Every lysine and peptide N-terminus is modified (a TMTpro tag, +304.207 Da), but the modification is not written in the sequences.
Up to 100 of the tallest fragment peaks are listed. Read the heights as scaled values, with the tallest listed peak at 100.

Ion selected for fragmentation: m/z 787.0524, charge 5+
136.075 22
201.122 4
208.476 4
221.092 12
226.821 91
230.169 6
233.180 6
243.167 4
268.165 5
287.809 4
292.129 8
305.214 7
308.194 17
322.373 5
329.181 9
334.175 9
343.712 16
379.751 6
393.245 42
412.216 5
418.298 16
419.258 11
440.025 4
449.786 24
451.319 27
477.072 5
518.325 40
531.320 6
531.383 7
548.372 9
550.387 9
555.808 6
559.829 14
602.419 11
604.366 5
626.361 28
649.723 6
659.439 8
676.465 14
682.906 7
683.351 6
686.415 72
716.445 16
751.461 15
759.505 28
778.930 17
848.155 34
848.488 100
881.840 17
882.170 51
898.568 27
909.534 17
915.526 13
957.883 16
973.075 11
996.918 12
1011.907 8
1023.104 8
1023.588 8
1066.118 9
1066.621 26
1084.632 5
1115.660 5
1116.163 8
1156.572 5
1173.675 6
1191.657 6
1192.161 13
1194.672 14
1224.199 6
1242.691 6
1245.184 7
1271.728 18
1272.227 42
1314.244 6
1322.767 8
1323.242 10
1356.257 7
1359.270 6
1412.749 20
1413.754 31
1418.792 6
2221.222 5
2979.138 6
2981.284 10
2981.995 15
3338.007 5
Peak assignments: 136.08 -> Imm-Y; 268.17 -> internal-VPA; 292.13 -> internal-YGA; 305.21 -> cleaved tag; 329.18 -> internal-GAVT; 334.18 -> internal-IYG; 412.22 -> internal-PTNV; 419.26 -> b1; 518.33 -> b2; 686.42 -> b4; 848.16 -> y17^3; 848.49 -> y17^3+i; 881.84 -> y18^3; 882.17 -> y18^3+i; 898.57 -> b6; 973.08 -> y11^2; 1011.91 -> y22^3; 1066.12 -> y13^2; 1066.62 -> y6-H2O; 1084.63 -> y6; 1115.66 -> y14^2; 1116.16 -> y14^2+i; 1271.73 -> y17^2; 1272.23 -> y17^2+i; 1359.27 -> b21-NH3^2
Best candidate: NVPAVIYGAVTPTNVSVGEKEIVKYNTR
Posterior probability: 90%
Other candidates: none
Mods: only the fixed ones
Monoisotopic mass: 3930.2400 Da
Precursor mass error: -3.7 ppm
Source protein: Large ribosomal subunit protein bL25 (rplY, Q6MJR4)
Species: Bdellovibrio bacteriovorus
Precursor neutral mass: 3930.226 Da
Residues the ladder does not order: P3-A4, V5-I6, Y7-V10, P12-N14, S16-V17, G18-I22, V23-R28

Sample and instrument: Species sampled: Bdellovibrio bacteriovorus HD100. Recorded for this sample: strain: HD100 and K-12 MG1655; material: cell pellet; genotype: wild type; medium: Ca/HEPES buffer. Proteins were cut into peptides with trypsin. The data come from Orbitrap Fusion Lumos.